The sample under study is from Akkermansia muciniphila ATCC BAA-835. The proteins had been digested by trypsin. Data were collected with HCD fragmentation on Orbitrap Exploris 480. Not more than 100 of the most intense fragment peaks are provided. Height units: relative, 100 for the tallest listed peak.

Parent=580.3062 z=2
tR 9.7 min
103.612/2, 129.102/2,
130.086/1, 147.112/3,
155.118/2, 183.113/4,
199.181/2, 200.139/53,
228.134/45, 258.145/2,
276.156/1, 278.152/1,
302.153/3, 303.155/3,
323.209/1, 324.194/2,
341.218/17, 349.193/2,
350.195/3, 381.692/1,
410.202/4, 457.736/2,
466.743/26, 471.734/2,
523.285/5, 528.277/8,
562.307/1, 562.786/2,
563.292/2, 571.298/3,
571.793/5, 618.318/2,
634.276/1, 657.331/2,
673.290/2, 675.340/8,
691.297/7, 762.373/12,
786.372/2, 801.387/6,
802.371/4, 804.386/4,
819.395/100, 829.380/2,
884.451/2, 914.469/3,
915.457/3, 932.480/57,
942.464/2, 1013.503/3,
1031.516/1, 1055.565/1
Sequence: NLIGSGGREEK
Estimated confidence: high, 99%
Mods: none | Formula: C47H82N16O18 | Precursor error: -1.3 ppm | Share of listed intensity explained: 87% | Protein match: Peptide chain release factor 1 (prfA, B2UL99) | Stretches of unproven order: G7-E9
Assignments:
129.102 → y1-H2O
130.086 → y1-NH3
147.112 → y1
200.139 → a2
228.134 → b2
258.145 → y2-H2O
276.156 → y2
323.209 → b3-H2O
324.194 → b3-NH3
341.218 → b3
381.692 → y7 2+
410.202 → y8 2+
457.736 → y9-H2O 2+
466.743 → y9 2+
523.285 → y10 2+
571.298 → precursor-H2O 2+
571.793 → precursor-NH3 2+
618.318 → y5
657.331 → y6-H2O
675.340 → y6
762.373 → y7
801.387 → y8-H2O
802.371 → y8-NH3
819.395 → y8
884.451 → b9
914.469 → y9-H2O
915.457 → y9-NH3
932.480 → y9
1013.503 → b10